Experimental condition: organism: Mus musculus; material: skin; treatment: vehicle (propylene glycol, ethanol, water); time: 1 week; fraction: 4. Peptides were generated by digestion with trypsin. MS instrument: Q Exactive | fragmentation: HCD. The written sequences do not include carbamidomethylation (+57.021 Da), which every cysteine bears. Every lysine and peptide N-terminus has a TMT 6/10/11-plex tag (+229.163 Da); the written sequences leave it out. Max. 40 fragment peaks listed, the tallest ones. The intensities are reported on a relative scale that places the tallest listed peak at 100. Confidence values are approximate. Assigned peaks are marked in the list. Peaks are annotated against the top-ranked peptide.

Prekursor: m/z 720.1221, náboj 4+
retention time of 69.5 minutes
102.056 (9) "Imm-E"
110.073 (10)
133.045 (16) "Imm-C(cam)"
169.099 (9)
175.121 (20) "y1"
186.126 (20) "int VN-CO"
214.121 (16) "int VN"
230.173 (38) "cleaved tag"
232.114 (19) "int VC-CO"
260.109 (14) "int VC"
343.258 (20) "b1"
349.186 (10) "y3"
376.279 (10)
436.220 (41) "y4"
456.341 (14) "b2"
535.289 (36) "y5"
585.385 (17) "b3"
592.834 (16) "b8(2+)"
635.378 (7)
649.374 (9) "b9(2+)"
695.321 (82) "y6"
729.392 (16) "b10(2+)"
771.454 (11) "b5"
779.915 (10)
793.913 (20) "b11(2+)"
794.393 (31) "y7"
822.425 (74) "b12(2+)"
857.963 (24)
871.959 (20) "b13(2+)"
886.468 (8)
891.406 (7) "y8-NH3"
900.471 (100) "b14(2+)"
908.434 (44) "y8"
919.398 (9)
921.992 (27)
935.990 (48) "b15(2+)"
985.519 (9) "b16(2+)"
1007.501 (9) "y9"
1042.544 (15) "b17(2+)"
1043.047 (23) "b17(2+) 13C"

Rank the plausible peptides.
LLEGEEQRLCEGVGAVNVCVSSSR [confident, 99%]

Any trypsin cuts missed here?
1 (after R8).